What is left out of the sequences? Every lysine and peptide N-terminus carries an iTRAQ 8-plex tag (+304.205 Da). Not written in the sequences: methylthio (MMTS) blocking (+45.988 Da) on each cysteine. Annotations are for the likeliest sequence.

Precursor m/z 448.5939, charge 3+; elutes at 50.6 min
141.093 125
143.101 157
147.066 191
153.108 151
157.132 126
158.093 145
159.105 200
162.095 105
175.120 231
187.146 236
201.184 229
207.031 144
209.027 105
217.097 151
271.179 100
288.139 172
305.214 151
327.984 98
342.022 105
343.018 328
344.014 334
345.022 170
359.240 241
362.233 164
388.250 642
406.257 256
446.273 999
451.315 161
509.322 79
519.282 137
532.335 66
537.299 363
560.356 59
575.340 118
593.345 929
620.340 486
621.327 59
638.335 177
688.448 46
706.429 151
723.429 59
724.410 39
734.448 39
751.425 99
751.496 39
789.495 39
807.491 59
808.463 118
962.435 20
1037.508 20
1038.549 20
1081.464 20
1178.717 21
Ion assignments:
y(1)	175.120
y(3)	359.240
y(4)	446.273
y(5)	593.345
y(6)	706.429
b(1)	406.257
b(2)	537.299
b(4)	751.425
y(1)-NH3	158.093
y(2)-NH3	271.179
y(5)-H2O	575.340
b(2)-H2O	519.282
b(3)-H2O	620.340
b(7)-H2O	1038.549
intact tag	305.214
Leading candidate: TMTLFSALR, 99%
Calculated monoisotopic mass: 1342.7586 Da; Share of listed intensity explained: 47%; Backbone bonds with an ion: 7 of 8; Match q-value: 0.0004; Protein: Cytoplasmic dynein 1 heavy chain 1 (DYNC1H1, Q14204)

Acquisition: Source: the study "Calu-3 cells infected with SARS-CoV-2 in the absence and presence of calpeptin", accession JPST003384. The analysed material came from Homo sapiens. Proteolysis: trypsin. Instrument used: TripleTOF 5600.